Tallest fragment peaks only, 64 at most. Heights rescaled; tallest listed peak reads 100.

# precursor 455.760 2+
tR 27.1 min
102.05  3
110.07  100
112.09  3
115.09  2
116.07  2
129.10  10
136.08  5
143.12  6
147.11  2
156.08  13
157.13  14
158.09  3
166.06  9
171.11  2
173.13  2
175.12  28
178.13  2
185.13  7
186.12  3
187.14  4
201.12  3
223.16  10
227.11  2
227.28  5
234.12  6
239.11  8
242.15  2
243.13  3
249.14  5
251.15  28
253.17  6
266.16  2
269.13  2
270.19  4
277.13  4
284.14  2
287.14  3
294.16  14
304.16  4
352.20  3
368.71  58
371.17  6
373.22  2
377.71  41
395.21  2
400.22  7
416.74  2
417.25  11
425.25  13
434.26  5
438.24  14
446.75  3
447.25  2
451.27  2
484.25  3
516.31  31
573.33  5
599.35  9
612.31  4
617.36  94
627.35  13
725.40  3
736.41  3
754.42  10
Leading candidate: (+43.01)-LHTVLER, moderate, 80%
Neutral mass: 909.505 Da
Annotated peaks: 102.05 = immonium E, 110.07 = immonium H, 112.09 = immonium R-17, 129.10 = a1, 158.09 = y1-17, 173.13 = int TV-28, 175.12 = y1, 201.12 = int TV, 239.11 = int HT, 243.13 = int LE, 266.16 = a2, 287.14 = y2-17, 294.16 = b2, 304.16 = y2, 377.71 = y6^2, 395.21 = b3, 400.22 = y3-17, 417.25 = y3, 446.75 = precursor-18^2, 447.25 = precursor-17^2, 451.27 = int HTVL, 516.31 = y4, 599.35 = y5-18, 617.36 = y5, 754.42 = y6

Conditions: The peptides result from digestion with trypsin. Fragmented by HCD.